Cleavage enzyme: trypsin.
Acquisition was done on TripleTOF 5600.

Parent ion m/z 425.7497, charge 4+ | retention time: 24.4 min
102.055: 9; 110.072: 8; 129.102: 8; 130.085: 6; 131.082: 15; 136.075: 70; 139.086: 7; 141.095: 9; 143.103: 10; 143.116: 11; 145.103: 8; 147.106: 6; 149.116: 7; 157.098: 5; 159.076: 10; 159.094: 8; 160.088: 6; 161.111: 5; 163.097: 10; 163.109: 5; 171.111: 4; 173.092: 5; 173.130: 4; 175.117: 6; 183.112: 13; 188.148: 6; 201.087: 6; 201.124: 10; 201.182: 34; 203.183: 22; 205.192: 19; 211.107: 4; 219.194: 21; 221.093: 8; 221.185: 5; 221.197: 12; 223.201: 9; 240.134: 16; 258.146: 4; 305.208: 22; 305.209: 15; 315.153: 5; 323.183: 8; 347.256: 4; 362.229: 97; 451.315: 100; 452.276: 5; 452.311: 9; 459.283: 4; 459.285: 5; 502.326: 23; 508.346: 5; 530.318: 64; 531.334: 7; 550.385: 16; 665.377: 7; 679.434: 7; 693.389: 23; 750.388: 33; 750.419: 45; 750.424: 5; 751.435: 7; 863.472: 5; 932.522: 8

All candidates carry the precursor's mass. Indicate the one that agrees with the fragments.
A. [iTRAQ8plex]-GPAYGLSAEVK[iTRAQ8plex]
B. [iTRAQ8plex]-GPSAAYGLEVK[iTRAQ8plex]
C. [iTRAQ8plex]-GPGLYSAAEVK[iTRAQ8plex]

Final answer: A, [iTRAQ8plex]-GPAYGLSAEVK[iTRAQ8plex]. Match counts for b and y ions: 8 for A, 5 for B and 5 for C.

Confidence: 0.99
Fragment ions:
ion	m/z
immonium E	102.06
internal SA-CO	131.08
immonium Y	136.08
internal GL-CO	143.12
internal SA	159.08
internal GL	171.11
internal AE-CO	173.09
internal LS-CO	173.13
internal LS-H2O	183.11
internal AE	201.09
internal LS	201.12
internal YG	221.09
internal GLS-H2O	240.13
internal GLS	258.15
intact tag	305.21
b1	362.23
y1	451.32
b2	459.29
a3	502.33
b3	530.32
y2	550.39
y3	679.43
b4	693.39
b5	750.42
b7-H2O	932.52